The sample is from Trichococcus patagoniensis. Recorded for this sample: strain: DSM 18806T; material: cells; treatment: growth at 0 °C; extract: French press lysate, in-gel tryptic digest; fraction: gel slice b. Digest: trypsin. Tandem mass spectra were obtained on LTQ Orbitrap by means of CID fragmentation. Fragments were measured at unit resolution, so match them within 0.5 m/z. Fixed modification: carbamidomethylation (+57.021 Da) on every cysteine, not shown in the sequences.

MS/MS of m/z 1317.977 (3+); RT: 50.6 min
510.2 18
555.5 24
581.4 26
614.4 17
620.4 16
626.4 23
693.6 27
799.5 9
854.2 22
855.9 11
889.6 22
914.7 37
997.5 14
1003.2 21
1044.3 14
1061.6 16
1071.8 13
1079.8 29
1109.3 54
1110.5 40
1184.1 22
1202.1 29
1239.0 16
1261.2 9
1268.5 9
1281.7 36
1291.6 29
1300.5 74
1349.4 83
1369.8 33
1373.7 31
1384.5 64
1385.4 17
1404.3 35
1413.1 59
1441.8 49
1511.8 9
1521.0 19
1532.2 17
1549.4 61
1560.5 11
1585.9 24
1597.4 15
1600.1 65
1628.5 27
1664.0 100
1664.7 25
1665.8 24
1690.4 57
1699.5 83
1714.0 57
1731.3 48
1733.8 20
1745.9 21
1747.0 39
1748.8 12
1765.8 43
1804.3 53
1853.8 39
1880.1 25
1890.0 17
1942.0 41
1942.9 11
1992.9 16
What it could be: {"KAAEESEQQISEALAGADMIFVTCGMGGGTGTGAAPIVAR": "90%"}
Modified residues: only the fixed ones
Source protein: Cell division protein FtsZ (ftsZ, A0A2T5IR51)
Location: 81-120
Taxon: Trichococcus patagoniensis
Neutral mass: 3950.909 Da
Order taken from the database: K1-A15, G16-A17, D18-M19, F21-M26, G29-T30, P36-I37, A39-R40
Identified fragments: 1664.0 b(34)++ | 1699.5 b(35)++ | 1600.1 b(32)++ | 1384.5 b(26)++ | 1549.4 b(31)++ | 1413.1 b(27)++ | 1690.4 b(35)-H2O++ | 1714.0 b(17) | 1804.3 b(37)++ | 1441.8 b(28)++ | 1853.8 b(38)++ | 1281.7 b(24)-H2O++ | 1404.3 b(27)-H2O++ | 1628.5 b(33)++ | 1880.1 y(20) | 1585.9 b(15) | 555.5 y(5) | 626.4 y(6) | 1184.1 y(25)++ | 1521.0 b(30)++ | 1992.9 y(21) | 1511.8 b(30)-H2O++